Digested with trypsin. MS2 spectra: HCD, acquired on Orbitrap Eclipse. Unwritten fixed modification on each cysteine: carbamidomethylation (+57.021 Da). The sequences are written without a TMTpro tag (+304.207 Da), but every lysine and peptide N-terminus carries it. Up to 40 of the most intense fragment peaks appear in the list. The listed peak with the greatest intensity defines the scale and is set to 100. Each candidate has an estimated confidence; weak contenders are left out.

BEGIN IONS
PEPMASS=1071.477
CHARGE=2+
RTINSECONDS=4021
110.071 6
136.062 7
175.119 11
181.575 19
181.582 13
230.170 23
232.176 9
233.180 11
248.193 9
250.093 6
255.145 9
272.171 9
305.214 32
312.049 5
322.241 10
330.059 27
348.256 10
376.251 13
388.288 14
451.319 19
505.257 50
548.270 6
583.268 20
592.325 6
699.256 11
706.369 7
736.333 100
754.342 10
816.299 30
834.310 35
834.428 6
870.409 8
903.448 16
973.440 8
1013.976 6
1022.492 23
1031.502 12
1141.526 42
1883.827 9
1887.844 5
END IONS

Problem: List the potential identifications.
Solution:
* ASENQS[+79.9663]PSSSNYFSPR, probability 0.99

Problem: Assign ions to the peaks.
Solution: 175.119 [y1], 255.145 [y2-NH3], 272.171 [y2], 305.214 [intact tag], 348.256 [a1], 376.251 [b1], 592.325 [b3], 706.369 [b4], 834.428 [b5], 870.409 [y7], 903.448 [b6-H3PO4], 1022.492 [p-H3PO4(2+)], 1141.526 [y10]

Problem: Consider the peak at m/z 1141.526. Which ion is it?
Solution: The peak at m/z 1141.526 is assigned to y10, which represents the last 10 residues (PSSSNYFSPR), charge 1+.

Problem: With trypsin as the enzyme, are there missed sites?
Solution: None.